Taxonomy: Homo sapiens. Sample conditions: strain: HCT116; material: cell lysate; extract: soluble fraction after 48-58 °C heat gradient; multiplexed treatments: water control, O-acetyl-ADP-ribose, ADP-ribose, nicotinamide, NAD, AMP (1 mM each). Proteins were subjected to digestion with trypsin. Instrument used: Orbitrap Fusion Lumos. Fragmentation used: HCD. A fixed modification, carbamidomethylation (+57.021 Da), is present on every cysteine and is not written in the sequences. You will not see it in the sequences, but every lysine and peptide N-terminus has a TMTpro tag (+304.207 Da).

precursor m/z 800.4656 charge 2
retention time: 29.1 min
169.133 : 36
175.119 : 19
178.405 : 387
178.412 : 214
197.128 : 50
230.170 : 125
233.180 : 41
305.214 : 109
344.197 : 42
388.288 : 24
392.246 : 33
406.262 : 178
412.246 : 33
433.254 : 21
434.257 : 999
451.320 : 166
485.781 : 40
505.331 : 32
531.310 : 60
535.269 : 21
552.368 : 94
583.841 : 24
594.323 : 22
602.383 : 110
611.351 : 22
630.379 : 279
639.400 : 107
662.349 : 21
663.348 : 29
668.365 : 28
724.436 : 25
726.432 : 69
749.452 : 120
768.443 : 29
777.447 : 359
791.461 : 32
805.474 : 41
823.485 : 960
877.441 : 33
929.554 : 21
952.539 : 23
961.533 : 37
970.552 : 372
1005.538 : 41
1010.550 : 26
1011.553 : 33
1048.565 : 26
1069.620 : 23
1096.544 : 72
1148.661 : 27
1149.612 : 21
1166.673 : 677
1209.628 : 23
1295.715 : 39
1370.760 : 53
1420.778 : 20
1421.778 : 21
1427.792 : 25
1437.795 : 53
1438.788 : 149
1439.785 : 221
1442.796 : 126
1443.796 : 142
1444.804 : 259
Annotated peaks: 169.13 [int(PV-CO)], 197.13 [int(PV)], 305.21 [whole tag], 344.20 [int(PVF)], 406.26 [a1], 412.25 [y5^2], 434.26 [b1], 451.32 [y1], 485.78 [y6^2], 531.31 [b2], 552.37 [y2], 583.84 [y8^2], 602.38 [a3], 630.38 [b3], 639.40 [y3], 726.43 [y4], 749.45 [a4], 777.45 [b4], 791.46 [prec-H2O^2], 805.47 [y5-H2O], 823.49 [y5], 952.54 [y6-H2O], 961.53 [b6], 970.55 [y6], 1048.57 [b7], 1069.62 [y7], 1148.66 [y8-H2O], 1149.61 [b8], 1166.67 [y8]
Leading candidate: EPVFPSSTK
How sure: 99%
Share of listed intensity explained: 68% | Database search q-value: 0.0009 | Source protein: DNA excision repair protein ERCC-6-like (ERCC6L, Q2NKX8) | Location: 733-741 | Protein's organism: Homo sapiens